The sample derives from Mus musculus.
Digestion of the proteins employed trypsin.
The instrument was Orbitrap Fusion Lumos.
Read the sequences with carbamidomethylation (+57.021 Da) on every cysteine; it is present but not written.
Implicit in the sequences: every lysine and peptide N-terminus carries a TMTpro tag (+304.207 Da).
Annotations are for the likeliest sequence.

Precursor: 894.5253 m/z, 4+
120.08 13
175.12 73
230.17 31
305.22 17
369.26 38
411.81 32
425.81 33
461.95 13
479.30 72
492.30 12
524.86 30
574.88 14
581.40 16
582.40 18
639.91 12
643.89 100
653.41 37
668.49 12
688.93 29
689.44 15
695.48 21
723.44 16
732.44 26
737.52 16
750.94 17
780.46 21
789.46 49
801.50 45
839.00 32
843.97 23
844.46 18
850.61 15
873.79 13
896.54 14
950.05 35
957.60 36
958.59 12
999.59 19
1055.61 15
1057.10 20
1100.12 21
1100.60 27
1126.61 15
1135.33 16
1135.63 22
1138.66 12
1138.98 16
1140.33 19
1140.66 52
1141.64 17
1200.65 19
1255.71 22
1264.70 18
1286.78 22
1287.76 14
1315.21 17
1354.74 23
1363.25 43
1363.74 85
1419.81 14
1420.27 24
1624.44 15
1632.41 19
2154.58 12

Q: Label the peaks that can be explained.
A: 643.89 y11^2+ | 175.12 y1 | 479.30 y8^2+ | 789.46 b10^2+ | 801.50 y7 | 1363.25 y26^2+ | 369.26 b1^2+ | 653.41 b7^2+ | 957.60 y8 | 950.05 y17^2+ | 425.81 b2^2+ | 839.00 b11^2+ | 524.86 b4^2+ | 688.93 b8^2+ | 732.44 b9^2+ | 843.97 y15^2+ | 1354.74 y26-17^2+ | 1135.63 y21^2+ | 1286.78 y11 | 780.46 b10-18^2+ | 1100.12 y20^2+ | 999.59 y18^2+ | 750.94 y13^2+ | 305.22 cleaved tag | 723.44 b9-18^2+ | 737.52 b1 | 1055.61 y9-17 | 850.61 b2 | 1126.61 y21-18^2+ | 1419.81 y27^2+ | 120.08 immonium F | 492.30 y4

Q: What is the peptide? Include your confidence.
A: KIPTGAEASNVLVGEVDTLDRPIVAFVR
How sure: highly likely, 90%
Not ruled out: none

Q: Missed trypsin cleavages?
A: n = 1; after K1.

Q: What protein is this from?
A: Electroneutral sodium bicarbonate exchanger 1 (Slc4a8, Q8JZR6), residues 291 to 318.